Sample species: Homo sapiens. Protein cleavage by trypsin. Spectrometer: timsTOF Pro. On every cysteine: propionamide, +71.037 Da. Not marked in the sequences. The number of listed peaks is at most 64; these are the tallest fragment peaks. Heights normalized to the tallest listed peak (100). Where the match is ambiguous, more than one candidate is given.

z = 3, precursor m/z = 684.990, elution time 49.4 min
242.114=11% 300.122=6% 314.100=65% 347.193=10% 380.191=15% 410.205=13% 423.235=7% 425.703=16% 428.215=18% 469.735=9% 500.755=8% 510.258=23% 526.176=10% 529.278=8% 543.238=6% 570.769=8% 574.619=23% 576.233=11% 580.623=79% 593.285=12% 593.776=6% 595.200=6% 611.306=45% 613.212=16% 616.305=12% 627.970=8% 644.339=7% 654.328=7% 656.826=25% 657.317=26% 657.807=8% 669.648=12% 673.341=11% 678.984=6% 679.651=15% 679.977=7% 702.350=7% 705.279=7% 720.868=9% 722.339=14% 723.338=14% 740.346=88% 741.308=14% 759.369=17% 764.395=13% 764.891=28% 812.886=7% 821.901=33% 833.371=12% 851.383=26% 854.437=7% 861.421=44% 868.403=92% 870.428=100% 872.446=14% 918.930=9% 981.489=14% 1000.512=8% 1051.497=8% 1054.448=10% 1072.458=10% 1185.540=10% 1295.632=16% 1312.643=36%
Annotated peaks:
347.19: y3 +EAK
510.26: y4 +Y
611.31: y5 +T
740.35: y6 +E
868.40: y7 +Q
981.49: y8 +L
1312.64: y11 +PFS
656.83: y11++
720.87: y12++ +K
764.40: y13++ +S
821.90: y14++ +D
870.43: y15++ +P
580.62: y15+++
918.93: y16++ +D[-18.0106]
314.10: b3 +DTD[-18.0106]
526.18: b5 +PD
613.21: b6 +S
741.31: b7 +K
1072.46: b10 +PFS
1185.54: b11 +L
593.29: b11++
657.32: b12++ +Q
722.34: y6-H2O
851.38: y7-NH3
425.70: y7-H2O++
1051.50: y9-NH3
1295.63: y11-NH3
812.89: y14-H2O++
861.42: y15-H2O++
595.20: b6-H2O
1054.45: b10-H2O
678.98: p-H2O+++
300.12: PDS internal
428.22: PDSK internal
702.35: PFSLQE internal
Matches:
- DTD[-18.0106]PDSKPFSLQETYEAK | 45%
- DT[-18.0106]DPDSKPFSLQETYEAK | 20%
- D[-18.0106]TDPDSKPFSLQETYEAK | 15%
- DTDPD[-18.0106]SKPFSLQETYEAK | 10%
Neutral mass: 2051.948 Da